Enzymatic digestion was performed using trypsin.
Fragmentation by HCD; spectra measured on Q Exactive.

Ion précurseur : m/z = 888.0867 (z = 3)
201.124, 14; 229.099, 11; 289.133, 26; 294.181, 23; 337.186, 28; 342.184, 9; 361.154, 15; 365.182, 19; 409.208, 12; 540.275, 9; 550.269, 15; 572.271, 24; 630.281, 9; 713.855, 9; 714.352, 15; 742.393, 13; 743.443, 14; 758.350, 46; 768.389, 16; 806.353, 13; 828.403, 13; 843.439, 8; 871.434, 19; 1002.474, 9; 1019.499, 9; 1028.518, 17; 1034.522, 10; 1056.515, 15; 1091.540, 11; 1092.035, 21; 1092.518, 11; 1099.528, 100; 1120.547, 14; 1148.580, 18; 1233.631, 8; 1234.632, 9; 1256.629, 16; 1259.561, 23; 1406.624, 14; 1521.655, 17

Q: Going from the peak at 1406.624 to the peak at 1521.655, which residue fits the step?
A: The residue mass of aspartate (D) is 115.027, which matches the gap of 115.031.

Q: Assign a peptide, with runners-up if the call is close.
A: SIC[+57.0215]KPGVTGQLDFC[+57.0215]PMIWYDFK
Match confidence: 99%
Next best: none found

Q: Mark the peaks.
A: 1099.528: y8, 758.350: y5, 289.133: internal C[+57.0215]K, 572.271: y4, 294.181: y2, 1259.561: y9, 871.434: y6, 1521.655: y11, 1028.518: b10, 1256.629: b12, 361.154: b3, 550.269: y8++, 201.124: b2, 1406.624: y10, 742.393: b7, 806.353: internal PMIWYD, 409.208: y3, 229.099: internal PM, 630.281: y9++, 342.184: internal PMI, 1002.474: y7, 540.275: internal PGVTGQ, 843.439: b8

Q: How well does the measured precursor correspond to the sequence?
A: -1.8 ppm, based on a calculated m/z of 888.0883.

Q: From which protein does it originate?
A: DUF229 domain containing protein (PSYICH_LOCUS9985, A0A9P0CWW5), residues 237 to 258.